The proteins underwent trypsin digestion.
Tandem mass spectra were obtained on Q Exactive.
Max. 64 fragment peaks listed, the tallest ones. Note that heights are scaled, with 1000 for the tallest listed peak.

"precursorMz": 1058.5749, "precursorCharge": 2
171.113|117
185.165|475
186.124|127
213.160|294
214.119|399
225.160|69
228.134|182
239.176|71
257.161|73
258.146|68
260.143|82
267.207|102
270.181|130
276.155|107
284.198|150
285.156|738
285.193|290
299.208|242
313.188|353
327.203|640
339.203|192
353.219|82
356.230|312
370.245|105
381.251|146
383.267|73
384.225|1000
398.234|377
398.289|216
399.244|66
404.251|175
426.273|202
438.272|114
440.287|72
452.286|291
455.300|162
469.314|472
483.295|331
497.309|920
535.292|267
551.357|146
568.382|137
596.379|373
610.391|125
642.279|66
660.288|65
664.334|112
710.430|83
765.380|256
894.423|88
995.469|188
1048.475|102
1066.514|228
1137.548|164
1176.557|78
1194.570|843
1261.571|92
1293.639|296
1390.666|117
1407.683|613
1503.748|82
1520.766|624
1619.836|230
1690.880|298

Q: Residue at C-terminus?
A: That is lysine (K).

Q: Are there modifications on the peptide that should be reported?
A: Nope.

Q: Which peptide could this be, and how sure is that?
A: IVGGVAVINVGAATETEMKEK, probability 99%

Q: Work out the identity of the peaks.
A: {"276.155": "y2", "404.251": "y3", "535.292": "y4", "664.334": "y5", "765.380": "y6", "894.423": "y7", "995.469": "y8", "1066.514": "y9", "1137.548": "y10", "1194.570": "y11", "1293.639": "y12", "1407.683": "y13", "1520.766": "y14", "1619.836": "y15", "1690.880": "y16", "213.160": "b2", "270.181": "b3", "327.203": "b4", "426.273": "b5", "497.309": "b6", "596.379": "b7", "258.146": "y2-H2O", "1176.557": "y11-H2O", "1390.666": "y13-NH3", "1503.748": "y14-NH3", "185.165": "a2", "299.208": "a4", "469.314": "a6", "568.382": "a7", "171.113": "int(VA)", "186.124": "int(NV-CO)", "214.119": "int(NV)", "228.134": "int(IN)", "260.143": "int(MK)", "284.198": "int(AVI)", "285.156": "int(GGVA)", "313.188": "int(VGGV)", "383.267": "int(VAVI)", "384.225": "int(INVG)"}